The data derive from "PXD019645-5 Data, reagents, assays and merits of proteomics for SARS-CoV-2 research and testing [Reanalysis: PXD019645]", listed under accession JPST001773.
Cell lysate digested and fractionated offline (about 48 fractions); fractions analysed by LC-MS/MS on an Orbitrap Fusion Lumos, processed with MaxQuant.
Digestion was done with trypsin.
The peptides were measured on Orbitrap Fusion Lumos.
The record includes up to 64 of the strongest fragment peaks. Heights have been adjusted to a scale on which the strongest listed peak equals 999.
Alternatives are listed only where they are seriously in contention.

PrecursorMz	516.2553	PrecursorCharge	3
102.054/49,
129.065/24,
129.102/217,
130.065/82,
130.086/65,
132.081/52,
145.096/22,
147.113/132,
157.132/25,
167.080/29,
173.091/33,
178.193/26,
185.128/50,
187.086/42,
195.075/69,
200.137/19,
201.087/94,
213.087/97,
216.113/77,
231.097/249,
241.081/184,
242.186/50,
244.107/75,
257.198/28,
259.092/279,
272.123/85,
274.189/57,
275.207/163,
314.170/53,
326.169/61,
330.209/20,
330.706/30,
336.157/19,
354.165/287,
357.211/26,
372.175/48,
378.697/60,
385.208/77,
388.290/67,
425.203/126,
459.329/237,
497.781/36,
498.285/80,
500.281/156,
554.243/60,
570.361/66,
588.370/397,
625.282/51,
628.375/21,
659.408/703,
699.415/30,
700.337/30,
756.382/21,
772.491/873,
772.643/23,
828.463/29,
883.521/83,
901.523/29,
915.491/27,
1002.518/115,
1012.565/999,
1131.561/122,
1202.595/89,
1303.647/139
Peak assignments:
- 274.189: y2
- 500.281: y4
- 628.375: y5
- 699.415: y6
- 828.463: y7
- 915.491: y8
- 1002.518: y9
- 1131.561: y10
- 1202.595: y11
- 1303.647: y12
- 244.107: b2
- 216.113: a2
- 102.054: E immonium
Suggested sequence: GWTAESSEAKPEVR
Estimated probability: 0.90
Other contenders: none
PTMs: none
Precursor error: +1.1 ppm
Explained intensity: 13%
Bond coverage: 10 of 13